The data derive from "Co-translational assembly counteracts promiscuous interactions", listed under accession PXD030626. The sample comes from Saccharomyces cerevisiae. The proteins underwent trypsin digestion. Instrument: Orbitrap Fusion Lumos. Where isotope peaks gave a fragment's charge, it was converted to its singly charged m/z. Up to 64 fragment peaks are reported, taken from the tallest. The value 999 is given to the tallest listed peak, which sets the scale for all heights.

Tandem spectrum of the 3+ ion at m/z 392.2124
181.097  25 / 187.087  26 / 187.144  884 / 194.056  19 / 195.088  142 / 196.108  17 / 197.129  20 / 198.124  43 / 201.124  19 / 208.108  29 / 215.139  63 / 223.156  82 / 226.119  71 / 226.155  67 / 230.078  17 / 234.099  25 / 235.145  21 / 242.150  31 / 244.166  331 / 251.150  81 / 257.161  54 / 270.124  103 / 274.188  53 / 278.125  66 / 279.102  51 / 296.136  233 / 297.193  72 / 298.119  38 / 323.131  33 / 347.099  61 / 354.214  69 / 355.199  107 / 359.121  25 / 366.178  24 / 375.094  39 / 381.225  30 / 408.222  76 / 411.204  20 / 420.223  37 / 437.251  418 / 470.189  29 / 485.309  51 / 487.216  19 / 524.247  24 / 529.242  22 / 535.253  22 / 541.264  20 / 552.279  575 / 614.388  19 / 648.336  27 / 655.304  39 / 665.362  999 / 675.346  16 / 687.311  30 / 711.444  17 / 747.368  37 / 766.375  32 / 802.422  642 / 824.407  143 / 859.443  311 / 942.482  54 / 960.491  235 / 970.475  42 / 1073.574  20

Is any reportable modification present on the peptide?
No reportable modification.

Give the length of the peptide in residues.
The peptide is 10 residues long.

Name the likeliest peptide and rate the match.
#1 TLTGHLDYVR | very high

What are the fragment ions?
187.144 a2; 195.088 internal GH; 197.129 b2-H2O; 215.139 b2; 223.156 internal HL-CO; 251.150 internal HL; 257.161 y2-NH3; 274.188 y2; 278.125 internal TGH-H2O; 296.136 internal TGH; 355.199 b4-H2O; 366.178 internal HLD; 420.223 y3-NH3; 437.251 y3; 529.242 internal HLDY; 535.253 y4-NH3; 552.279 y4; 648.336 y5-NH3; 665.362 y5; 802.422 y6; 859.443 y7; 942.482 y8-H2O; 960.491 y8; 1073.574 y9

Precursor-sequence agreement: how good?
That is an error of +1.0 ppm, since the calculated m/z is 392.2120.

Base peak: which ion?
Assignment for m/z 665.362: y5, i.e. the last 5 residues (LDYVR), charge 1+.